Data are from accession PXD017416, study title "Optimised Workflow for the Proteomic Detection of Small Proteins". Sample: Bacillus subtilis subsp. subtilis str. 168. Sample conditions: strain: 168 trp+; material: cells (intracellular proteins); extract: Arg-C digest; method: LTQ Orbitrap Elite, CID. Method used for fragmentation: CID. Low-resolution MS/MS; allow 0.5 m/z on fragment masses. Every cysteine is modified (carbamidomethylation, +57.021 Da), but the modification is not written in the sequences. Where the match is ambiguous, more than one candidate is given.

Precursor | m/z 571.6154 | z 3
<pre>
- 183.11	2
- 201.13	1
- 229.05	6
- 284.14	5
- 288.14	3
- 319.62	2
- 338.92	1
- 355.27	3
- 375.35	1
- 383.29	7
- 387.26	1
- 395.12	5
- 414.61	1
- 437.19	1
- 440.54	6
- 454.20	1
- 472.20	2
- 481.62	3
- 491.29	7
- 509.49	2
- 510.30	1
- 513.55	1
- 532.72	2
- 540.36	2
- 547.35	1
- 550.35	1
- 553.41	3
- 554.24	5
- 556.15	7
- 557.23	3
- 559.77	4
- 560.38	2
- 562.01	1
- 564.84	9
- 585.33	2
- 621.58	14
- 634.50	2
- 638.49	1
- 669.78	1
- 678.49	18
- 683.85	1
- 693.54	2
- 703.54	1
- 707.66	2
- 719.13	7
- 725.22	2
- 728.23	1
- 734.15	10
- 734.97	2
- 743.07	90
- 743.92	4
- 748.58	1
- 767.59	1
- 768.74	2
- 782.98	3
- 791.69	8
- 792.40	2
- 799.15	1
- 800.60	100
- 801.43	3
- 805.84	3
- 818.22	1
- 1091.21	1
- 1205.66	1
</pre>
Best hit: IDENIFTLEKDGYR
Conf.: 99%
Mods: none
Formula: C76H117N19O26
Monoisotopic mass: 1711.8417 Da
Error: -10.1 ppm
Explained intensity: 69%
Bonds covered: 7 of 13
Protein match: Uncharacterized protein YtmB (ytmB, O34365)
Residues: 20-33
Order not fixed by the main ion series: T7-D11, G12-R14
Fragment assignments: y3+ = 395.12, y8++ = 491.29, y9++ = 564.84, y10++ = 621.58, y11++ = 678.49, y12++ = 743.07, y13++ = 800.60, b2+ = 229.05, b4+ = 472.20, y12-H2O++ = 734.15, y13-H2O++ or y13-NH3++ = 791.69